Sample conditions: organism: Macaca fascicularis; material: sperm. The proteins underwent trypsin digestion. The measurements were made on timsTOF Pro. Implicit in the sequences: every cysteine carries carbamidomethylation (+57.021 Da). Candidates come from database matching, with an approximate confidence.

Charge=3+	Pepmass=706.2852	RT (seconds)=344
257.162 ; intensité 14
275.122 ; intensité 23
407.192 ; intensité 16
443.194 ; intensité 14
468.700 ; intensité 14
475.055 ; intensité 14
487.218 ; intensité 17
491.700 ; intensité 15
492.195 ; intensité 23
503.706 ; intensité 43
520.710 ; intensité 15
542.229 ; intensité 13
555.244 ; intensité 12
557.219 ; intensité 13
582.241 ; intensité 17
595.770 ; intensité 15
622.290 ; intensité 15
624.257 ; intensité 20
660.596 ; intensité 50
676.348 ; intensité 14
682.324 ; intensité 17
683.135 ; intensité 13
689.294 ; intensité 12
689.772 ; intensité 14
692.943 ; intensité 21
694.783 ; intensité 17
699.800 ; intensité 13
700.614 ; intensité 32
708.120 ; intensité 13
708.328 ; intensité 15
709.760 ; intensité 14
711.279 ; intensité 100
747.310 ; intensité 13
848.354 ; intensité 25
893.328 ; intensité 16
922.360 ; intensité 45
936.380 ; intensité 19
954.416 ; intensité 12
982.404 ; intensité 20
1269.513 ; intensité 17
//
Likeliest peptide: HHSGYVADDEASHSMCSAR
Probability: 90%
Modified residues: only the fixed ones
Elemental formula: C84H125N29O32S2
Calculated monoisotopic mass: 2115.8487 Da
Precursor error: -7.0 ppm
Observed mass: 2115.834 Da
Stretches of unproven order: S3-Y5, V6-D9, A11-S12, M15-R19
Labelled peaks: 275.122 b2, 407.192 int(SGYV), 491.700 b9++, 503.706 y9++, 582.241 b5, 624.257 y5, 694.783 b13-H2O++, 700.614 prec-NH3+++, 711.279 y6, 747.310 b14++, 848.354 y7, 982.404 b9, 1269.513 b12